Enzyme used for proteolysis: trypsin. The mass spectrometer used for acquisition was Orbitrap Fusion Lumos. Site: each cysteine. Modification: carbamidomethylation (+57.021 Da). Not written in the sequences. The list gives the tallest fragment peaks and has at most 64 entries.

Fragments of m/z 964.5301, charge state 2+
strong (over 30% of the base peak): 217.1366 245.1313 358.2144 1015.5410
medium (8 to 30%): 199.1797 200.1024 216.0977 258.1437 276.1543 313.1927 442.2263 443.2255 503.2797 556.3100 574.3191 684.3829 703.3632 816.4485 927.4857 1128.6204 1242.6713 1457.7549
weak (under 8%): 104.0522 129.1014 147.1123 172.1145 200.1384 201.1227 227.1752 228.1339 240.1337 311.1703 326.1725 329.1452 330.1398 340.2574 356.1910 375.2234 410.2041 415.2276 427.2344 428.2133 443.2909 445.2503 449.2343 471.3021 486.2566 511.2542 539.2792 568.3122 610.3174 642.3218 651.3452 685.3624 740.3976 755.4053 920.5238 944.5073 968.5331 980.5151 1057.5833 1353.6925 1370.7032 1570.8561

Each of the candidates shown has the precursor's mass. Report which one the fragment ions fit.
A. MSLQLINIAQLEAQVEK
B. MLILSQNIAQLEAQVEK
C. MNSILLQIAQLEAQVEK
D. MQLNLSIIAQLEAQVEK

It is B, MLILSQNIAQLEAQVEK. Matched b and y ion counts: 11 for A, 17 for B, 10 for C and 10 for D.

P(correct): 0.99
Fragment assignments: 104.0522 imm M, 129.1014 y1-H2O, 147.1123 y1, 199.1797 int LI-CO, 200.1024 int AQ, 200.1384 int NI-CO, 201.1227 int LS, 216.0977 int SQ, 217.1366 a2, 227.1752 int LI, 228.1339 int NI, 245.1313 b2, 258.1437 y2-H2O, 276.1543 y2, 329.1452 int EAQ, 330.1398 int SQN, 340.2574 int LIL, 356.1910 int QNI, 358.2144 b3, 375.2234 y3, 428.2133 int EAQV, 442.2263 int AQLE, 443.2255 int LSQN, 471.3021 b4, 486.2566 y4-NH3, 503.2797 y4, 556.3100 y5-H2O, 574.3191 y5, 685.3624 y6-H2O, 703.3632 y6, 816.4485 y7, 927.4857 y8-NH3, 944.5073 y8, 1015.5410 y9, 1128.6204 y10, 1242.6713 y11, 1353.6925 y12-NH3, 1370.7032 y12, 1457.7549 y13, 1570.8561 y14